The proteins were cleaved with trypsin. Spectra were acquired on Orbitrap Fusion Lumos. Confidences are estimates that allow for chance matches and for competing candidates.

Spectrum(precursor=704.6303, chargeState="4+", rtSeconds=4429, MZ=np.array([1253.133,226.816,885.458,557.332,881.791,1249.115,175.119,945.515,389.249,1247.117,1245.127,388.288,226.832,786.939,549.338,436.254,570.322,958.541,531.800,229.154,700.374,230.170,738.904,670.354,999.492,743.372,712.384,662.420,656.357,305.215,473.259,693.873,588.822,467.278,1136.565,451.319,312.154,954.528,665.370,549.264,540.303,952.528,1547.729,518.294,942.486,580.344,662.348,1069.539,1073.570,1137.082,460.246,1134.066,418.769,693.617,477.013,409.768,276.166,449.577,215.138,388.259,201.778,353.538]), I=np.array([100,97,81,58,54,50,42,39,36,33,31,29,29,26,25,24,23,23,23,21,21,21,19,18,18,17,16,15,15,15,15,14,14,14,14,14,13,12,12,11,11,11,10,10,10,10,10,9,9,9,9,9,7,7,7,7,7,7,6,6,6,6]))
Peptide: (tmtpro)-MIIRDENYFTDK(tmtpro)YELTR (0.99)
PTMs: a TMTpro tag on the N-terminus and a TMTpro tag on K12
Elemental formula: C114[13C]14H201N27[15N]4O37S
Monoisotopic mass: 2814.4871 Da
Intensity explained: 29%
Bond coverage: 15 of 16
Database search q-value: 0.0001
Precursor neutral mass: 2814.492 Da
Order not fixed by the main ion series: T10-D11
Fragment assignments:
| m/z | ion |
|---|---|
| 175.119 | y(1) |
| 276.166 | y(2) |
| 305.215 | tag ion |
| 389.249 | y(3) |
| 409.768 | b(4)++ |
| 436.254 | b(1) |
| 467.278 | b(5)++ |
| 518.294 | y(4) |
| 531.800 | b(6)++ |
| 549.338 | b(2) |
| 557.332 | y(6)++ |
| 588.822 | b(7)++ |
| 662.420 | b(3) |
| 665.370 | y(8)++ |
| 670.354 | b(8)++ |
| 700.374 | p-NH3++++ |
| 712.384 | b(12)+++ |
| 738.904 | y(9)++ |
| 999.492 | y(13)++ |